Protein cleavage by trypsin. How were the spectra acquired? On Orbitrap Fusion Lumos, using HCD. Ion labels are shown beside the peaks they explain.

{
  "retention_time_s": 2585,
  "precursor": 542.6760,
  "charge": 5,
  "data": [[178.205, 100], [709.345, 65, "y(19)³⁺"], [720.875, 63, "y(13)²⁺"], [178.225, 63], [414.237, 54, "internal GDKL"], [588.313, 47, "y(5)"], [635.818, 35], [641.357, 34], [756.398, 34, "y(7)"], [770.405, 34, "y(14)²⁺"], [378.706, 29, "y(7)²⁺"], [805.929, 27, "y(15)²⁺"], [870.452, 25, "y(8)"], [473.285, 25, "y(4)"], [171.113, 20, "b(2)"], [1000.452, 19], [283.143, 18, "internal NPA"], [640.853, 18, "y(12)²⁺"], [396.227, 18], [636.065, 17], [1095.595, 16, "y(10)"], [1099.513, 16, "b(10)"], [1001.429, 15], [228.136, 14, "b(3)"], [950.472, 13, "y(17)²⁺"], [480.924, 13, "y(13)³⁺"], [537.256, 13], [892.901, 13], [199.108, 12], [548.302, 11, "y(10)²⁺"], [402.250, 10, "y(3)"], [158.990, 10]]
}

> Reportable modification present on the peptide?
Yes, modified as follows: carbamidomethylation on C9 and carbamidomethylation on C13.

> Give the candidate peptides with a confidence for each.
AVGDKLPEC[+57.0215]EAVC[+57.0215]GKPKNPADAVQR
Certainty: secure

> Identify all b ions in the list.
b2, b3 and b10.

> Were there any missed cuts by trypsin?
2 altogether: after K5 and K17.

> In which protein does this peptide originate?
Peptidase S1 domain-containing protein (EGK_12957, G7NQN4), residues 118 to 142 (shared; other genes: 4).